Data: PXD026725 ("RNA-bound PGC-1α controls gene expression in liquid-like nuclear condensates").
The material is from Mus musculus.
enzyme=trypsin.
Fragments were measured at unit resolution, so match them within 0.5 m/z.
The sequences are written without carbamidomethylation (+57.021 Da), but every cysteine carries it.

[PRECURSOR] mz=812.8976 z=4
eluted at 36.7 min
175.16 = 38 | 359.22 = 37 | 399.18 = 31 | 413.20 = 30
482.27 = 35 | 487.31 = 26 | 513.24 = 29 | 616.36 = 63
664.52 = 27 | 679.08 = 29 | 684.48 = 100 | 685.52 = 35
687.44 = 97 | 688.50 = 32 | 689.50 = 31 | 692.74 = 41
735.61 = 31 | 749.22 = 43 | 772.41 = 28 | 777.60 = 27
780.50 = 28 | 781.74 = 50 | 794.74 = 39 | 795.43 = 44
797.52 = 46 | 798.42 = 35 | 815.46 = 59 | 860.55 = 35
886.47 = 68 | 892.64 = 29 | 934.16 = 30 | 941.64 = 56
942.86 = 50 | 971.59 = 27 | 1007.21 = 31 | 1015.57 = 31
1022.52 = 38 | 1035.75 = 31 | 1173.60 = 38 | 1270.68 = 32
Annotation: y1 +R 175.16, y3 +LA 359.22, y4 +Q 487.31, y5 +E 616.36, y6 +A 687.44, y7 +Q 815.46, y8 +A 886.47, y9 +E 1015.57, y12 +PSA 1270.68, y13(2+) +P 684.48, b9 860.55, b15(2+) 735.61, b19(2+) 941.64, y20(3+) or b21(3+) 692.74, y11 or b12 1173.60, y6 13C 688.50
Hits: {"VSGTNGSEKPSEKPAPDEAPPSAEAQAEQLAR": "highly likely"}
Modified residues: none
Calculated mass: 3247.5593 Da
Precursor mass error: +0.6 ppm
Share of listed intensity explained: 49%
Cleavages seen: 12 of 31
Protein match: UPF0488 protein C8orf33 homolog (Q3U6N9)
Residues whose order the peaks leave open: V1-K9, P10-A15, P16-A19, P21-A23, L30-A31